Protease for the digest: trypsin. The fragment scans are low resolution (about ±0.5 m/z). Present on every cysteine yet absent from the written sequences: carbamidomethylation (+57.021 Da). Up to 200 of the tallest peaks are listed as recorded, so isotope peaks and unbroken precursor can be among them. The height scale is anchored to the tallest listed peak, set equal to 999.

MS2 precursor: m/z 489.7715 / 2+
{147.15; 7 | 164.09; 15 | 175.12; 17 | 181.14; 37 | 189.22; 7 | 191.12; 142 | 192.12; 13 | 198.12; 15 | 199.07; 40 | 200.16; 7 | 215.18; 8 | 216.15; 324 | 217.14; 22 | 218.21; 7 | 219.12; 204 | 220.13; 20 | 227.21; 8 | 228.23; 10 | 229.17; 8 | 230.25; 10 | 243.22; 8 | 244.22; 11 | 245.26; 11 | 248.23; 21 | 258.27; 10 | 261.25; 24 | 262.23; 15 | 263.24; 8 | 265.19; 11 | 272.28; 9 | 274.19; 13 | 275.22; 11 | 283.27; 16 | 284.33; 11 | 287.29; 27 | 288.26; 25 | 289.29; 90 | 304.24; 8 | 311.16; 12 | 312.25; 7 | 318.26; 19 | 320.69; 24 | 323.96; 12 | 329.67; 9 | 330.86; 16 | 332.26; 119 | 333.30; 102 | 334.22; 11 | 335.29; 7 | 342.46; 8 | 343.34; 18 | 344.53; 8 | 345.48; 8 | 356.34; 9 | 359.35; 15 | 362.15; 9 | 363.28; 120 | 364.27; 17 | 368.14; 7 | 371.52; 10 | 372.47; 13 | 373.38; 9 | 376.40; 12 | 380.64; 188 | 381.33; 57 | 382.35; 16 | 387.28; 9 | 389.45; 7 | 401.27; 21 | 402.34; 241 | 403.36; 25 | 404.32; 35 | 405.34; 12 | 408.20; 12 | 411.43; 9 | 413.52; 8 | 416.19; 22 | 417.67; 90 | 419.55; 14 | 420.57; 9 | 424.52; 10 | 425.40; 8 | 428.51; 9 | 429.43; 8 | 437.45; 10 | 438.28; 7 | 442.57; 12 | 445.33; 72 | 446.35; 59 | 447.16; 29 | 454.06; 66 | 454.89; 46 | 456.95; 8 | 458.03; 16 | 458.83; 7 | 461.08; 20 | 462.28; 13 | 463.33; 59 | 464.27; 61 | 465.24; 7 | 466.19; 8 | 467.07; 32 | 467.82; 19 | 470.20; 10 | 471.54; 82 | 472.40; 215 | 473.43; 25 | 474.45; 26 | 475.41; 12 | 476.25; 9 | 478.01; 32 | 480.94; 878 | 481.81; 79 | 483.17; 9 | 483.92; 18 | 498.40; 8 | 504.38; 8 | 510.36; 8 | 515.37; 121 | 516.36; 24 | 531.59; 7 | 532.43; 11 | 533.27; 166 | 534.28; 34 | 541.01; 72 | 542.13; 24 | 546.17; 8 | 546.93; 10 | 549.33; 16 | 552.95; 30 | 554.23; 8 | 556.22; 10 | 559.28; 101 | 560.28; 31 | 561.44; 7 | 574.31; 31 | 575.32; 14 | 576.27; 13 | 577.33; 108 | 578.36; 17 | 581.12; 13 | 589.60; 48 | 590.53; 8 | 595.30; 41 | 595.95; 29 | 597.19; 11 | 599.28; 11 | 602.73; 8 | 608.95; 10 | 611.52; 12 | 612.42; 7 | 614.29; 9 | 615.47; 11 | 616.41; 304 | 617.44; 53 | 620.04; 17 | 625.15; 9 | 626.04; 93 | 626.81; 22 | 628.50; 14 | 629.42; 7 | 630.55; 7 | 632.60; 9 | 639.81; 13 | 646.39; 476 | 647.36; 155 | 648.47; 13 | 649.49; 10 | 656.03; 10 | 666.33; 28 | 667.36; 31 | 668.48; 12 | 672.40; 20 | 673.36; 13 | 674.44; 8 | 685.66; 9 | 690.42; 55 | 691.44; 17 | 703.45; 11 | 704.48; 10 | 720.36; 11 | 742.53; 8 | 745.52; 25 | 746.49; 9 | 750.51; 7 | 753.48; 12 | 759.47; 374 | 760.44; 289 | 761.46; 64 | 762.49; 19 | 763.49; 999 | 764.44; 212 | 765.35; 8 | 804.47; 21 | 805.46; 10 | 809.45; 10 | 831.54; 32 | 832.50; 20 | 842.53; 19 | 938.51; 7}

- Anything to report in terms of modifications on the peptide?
  No modifications to list.

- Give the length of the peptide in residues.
  8 residues.

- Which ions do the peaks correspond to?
  199.07,b2-NH3+
216.15,b2+
289.29,y2+
363.28,b3+
364.27,b3+ 13C
402.34,y3+
403.36,y3+ 13C
464.27,b4+
465.24,b4+ 13C
480.94,precursor-H2O++
515.37,y4+
516.36,y4+ 13C
559.28,b5-H2O+
577.33,b5+
578.36,b5+ 13C
616.41,y5+
617.44,y5+ 13C
672.40,b6-H2O+
690.42,b6+
691.44,b6+ 13C
745.52,y6-H2O+
746.49,y6-H2O+ 13C
763.49,y6+
764.44,y6+ 13C
804.47,b7+
805.46,b7+ 13C

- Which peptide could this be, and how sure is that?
  #1 SQFTLINR | 99%

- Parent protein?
  Pleckstrin-like protein domain-containing family F member 2 (CGI_10007103, K1P8I1), residues 165 to 172; number of other genes with the same peptide: 1.